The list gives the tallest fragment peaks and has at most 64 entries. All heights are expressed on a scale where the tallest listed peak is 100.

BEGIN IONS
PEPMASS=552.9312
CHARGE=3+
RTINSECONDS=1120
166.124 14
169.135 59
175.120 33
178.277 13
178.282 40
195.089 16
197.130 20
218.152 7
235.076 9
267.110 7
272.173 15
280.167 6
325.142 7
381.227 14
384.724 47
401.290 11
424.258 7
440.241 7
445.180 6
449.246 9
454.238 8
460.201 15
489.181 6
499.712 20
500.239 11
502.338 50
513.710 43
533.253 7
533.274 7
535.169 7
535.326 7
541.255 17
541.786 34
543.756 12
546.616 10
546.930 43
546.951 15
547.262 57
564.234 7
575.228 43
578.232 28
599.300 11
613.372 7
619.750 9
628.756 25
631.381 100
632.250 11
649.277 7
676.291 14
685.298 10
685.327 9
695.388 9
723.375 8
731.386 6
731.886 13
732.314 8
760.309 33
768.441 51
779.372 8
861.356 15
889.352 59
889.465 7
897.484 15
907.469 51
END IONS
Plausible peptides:
1. MRGDDGQEHETLIR (prob. 99%)
Formula: C66H109N23O25S
Calculated monoisotopic mass: 1655.7686 Da
Bond coverage: 11 of 13
Measured neutral mass: 1655.772 Da
Explained peaks: [(631.38, "y5"), (889.35, "b8"), (547.26, "precursor-NH3+++"), (768.44, "y6"), (502.34, "y4"), (384.72, "y6++"), (575.23, "b5"), (513.71, "b9++"), (546.93, "precursor-H2O+++"), (541.79, "y9++"), (760.31, "b7"), (175.12, "y1"), (578.23, "b10++"), (628.76, "b11++"), (897.48, "y7"), (460.20, "b4"), (861.36, "a8"), (676.29, "b12-H2O++"), (632.25, "b6"), (599.30, "y10++"), (401.29, "y3"), (685.30, "b12++"), (619.75, "b11-H2O++"), (449.25, "y7++"), (685.33, "y12++"), (732.31, "a7"), (613.37, "y5-H2O"), (533.27, "y9-NH3++"), (267.11, "int. EH"), (440.24, "y7-H2O++"), (445.18, "b8++")]

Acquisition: The digestion used trypsin. Note that the instrument was Orbitrap Fusion Lumos.